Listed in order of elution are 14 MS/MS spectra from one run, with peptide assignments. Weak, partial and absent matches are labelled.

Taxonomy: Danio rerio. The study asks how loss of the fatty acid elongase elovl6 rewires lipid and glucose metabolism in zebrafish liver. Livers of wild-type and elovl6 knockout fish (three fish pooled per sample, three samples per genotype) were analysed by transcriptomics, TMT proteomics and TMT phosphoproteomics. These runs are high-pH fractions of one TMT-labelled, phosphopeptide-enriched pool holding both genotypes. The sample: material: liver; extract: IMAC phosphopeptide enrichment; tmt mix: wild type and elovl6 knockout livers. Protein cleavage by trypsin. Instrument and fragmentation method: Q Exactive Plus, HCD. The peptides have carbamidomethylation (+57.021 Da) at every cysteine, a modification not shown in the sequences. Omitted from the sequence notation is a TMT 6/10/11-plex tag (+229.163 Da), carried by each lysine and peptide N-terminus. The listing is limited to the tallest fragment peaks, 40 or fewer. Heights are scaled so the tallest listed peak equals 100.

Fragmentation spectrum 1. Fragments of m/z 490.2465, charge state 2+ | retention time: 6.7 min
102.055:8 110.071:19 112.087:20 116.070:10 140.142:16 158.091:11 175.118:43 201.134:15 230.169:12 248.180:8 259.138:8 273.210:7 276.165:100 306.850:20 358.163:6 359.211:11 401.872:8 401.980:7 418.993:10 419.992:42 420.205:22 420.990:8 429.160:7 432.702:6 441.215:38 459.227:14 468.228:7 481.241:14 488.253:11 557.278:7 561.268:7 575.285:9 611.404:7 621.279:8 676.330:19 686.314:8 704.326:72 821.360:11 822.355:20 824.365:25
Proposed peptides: no peptide assigned

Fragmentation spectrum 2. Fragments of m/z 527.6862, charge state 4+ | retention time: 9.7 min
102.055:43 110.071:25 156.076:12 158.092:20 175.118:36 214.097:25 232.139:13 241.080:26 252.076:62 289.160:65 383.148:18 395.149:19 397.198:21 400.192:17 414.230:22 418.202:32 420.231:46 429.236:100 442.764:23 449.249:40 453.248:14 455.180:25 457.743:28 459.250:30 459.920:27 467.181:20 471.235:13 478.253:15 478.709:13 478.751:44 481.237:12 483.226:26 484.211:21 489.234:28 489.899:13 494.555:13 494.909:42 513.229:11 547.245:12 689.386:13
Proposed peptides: unidentified

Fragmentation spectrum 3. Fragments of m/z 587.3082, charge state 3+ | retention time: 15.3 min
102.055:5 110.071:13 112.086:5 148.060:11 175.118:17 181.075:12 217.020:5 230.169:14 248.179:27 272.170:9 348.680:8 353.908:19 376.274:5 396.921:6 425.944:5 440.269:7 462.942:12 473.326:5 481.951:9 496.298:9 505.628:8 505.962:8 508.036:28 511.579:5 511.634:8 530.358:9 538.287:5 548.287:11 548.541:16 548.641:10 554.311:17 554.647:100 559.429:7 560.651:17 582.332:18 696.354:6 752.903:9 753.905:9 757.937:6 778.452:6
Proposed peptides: unknown

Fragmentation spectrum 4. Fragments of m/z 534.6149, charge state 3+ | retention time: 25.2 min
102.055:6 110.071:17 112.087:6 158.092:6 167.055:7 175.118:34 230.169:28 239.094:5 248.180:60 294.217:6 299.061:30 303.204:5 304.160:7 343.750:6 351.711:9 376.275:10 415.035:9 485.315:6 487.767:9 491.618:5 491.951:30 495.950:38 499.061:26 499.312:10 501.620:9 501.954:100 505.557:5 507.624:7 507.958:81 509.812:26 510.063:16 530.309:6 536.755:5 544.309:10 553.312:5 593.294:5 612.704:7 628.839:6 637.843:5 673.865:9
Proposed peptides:
1. S[+79.9663]QRDYIILER	0.35
2. SQRDY[+79.9663]IILER	0.10
3. another sequence or form	0.55
Fragment annotation, assuming the first:
501.954	p-H3PO4+++
175.118	y1
230.169	intact tag
544.309	b7-H3PO4++
487.767	b6-H3PO4++
304.160	y2
158.092	y1-NH3
530.309	y8-H2O++
112.087	imm(R-NH3)
102.055	imm(E)
593.294	b7++
536.755	b6++

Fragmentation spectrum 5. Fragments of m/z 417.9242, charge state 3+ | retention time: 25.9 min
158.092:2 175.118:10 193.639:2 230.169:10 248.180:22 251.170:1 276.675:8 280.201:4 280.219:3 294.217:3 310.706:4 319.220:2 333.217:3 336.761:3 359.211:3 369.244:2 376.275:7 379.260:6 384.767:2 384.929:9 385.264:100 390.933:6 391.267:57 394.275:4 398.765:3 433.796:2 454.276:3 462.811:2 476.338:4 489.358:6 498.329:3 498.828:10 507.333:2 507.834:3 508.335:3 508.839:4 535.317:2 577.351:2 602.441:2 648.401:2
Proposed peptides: not identified

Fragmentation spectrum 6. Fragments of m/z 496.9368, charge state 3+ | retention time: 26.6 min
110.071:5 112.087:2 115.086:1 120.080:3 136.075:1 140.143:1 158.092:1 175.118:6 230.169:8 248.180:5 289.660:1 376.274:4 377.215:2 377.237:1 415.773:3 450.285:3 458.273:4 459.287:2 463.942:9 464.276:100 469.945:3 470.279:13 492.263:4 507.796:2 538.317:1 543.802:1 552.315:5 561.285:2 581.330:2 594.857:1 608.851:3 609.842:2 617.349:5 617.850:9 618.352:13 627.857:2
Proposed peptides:
1. FDS[+79.9663]QGKLR	0.70
2. another sequence or form	0.30
Fragment annotation:
464.276	p-H3PO4+++
230.169	intact tag
175.118	y1
552.315	b6-H3PO4++
492.263	b2
120.080	imm(F)
608.851	b7-H3PO4++
415.773	y5++
450.285	y6-H3PO4++
561.285	b3-H3PO4
112.087	imm(R-NH3)
507.796	y7-H3PO4++
158.092	y1-NH3
377.237	b1

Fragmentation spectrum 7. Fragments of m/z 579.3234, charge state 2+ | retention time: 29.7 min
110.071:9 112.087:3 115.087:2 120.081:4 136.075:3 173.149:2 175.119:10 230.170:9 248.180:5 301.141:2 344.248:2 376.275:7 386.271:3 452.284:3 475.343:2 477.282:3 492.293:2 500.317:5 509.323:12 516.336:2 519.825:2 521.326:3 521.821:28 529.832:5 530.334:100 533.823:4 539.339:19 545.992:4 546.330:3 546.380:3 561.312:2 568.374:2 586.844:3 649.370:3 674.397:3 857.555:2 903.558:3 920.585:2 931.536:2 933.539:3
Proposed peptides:
1. RLS[+79.9663]VFAR	0.70
2. another sequence or form	0.30
Fragment annotation:
530.334	p-H3PO4++
175.119	y1
230.170	intact tag
120.081	imm(F)
112.087	imm(R-NH3)
674.397	y6-H3PO4
386.271	b1
492.293	y4
568.374	b3-H3PO4
561.312	y5-H3PO4

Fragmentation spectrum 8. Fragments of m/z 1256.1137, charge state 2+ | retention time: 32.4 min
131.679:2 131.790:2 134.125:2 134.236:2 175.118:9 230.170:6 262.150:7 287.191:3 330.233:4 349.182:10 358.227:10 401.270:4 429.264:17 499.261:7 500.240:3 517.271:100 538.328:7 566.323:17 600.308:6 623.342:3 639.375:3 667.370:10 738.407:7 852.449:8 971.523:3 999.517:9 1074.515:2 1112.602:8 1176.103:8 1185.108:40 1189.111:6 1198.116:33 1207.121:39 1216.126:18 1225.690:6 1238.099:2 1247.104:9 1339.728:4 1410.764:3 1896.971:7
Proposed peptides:
1. GAAHTANFLLNASGGTTT[+79.9663]PASSR	0.95
Modified residues: phosphorylation on T18
Precursor mass error: +0.4 ppm
Bond coverage: 16 of 22
Fragment annotation:
517.271	y5
1207.121	p-H3PO4++
566.323	b4
429.264	b3
667.370	b5
358.227	b2
349.182	y3
999.517	b8
1247.104	p-H2O++
175.118	y1
852.449	b7
1112.602	b9
262.150	y2
738.407	b6
499.261	y5-H2O
538.328	a4
1896.971	b18-H3PO4
600.308	y6-H3PO4
230.170	intact tag
1225.690	b10
1339.728	b11
330.233	a2
401.270	a3
500.240	y5-NH3
287.191	b1
1410.764	b12
971.523	a8
639.375	a5
1074.515	y12-H3PO4

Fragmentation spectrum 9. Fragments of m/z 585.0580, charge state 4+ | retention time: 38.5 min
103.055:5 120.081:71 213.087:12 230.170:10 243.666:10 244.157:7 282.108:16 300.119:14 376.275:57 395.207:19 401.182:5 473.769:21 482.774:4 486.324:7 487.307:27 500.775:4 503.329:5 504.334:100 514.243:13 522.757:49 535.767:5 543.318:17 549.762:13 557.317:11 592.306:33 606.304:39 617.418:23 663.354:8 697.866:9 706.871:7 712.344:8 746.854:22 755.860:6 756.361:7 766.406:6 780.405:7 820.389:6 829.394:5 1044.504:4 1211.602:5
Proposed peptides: no reliable match

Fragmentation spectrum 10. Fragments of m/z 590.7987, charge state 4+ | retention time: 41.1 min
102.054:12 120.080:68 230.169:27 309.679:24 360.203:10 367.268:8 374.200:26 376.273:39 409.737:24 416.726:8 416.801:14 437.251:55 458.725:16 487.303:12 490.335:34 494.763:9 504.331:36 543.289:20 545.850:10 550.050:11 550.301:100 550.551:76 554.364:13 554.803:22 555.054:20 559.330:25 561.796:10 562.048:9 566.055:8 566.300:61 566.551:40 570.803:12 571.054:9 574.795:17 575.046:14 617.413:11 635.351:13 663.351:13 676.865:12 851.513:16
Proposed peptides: none found

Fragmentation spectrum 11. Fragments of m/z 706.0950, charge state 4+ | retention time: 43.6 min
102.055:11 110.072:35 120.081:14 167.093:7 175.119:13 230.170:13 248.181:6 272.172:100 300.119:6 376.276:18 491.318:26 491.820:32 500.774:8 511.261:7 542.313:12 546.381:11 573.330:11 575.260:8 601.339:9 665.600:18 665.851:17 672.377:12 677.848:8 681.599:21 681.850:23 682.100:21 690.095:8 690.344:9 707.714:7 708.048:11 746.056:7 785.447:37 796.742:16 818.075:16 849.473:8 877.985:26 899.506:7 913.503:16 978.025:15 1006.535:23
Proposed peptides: no confident match

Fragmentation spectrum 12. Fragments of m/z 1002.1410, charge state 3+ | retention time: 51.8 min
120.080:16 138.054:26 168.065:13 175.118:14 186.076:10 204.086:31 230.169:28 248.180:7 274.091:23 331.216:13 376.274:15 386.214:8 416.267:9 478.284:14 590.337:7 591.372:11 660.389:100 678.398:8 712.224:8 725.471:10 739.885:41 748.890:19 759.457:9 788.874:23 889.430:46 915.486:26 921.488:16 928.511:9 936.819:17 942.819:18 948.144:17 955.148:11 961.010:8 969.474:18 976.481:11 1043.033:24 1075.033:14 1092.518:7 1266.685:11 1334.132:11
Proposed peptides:
1. TFLS[+79.9663]PPTLM[+15.9949]DGPPRLS[+79.9663]PQFMGPGR	0.80
2. TFLSPPT[+79.9663]LM[+15.9949]DGPPRLS[+79.9663]PQFMGPGR	0.10
Fragment annotation, assuming the first:
660.389	b4-H3PO4
889.430	y8
739.885	y14-H3PO4++
230.169	intact tag
788.874	y14++
969.474	p-H3PO4+++
120.080	imm(F)
478.284	b2
1075.033	y20-H3PO4++
175.118	y1
331.216	b1
591.372	b3
386.214	y4

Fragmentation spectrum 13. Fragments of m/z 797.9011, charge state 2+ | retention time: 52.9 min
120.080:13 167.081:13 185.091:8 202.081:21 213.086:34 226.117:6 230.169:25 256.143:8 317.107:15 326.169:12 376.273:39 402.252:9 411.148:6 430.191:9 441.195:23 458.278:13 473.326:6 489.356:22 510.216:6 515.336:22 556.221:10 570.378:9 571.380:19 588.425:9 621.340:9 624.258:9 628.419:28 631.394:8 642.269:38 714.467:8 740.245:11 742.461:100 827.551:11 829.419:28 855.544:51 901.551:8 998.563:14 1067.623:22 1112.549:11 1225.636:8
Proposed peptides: unknown

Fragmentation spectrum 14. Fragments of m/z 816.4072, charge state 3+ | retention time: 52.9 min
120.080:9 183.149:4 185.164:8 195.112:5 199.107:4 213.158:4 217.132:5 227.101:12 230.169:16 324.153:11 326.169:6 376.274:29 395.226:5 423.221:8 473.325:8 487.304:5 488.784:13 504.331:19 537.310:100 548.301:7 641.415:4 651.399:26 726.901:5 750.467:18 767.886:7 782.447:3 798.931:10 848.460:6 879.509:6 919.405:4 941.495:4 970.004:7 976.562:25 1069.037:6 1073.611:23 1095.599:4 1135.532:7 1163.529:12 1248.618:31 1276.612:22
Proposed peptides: not identified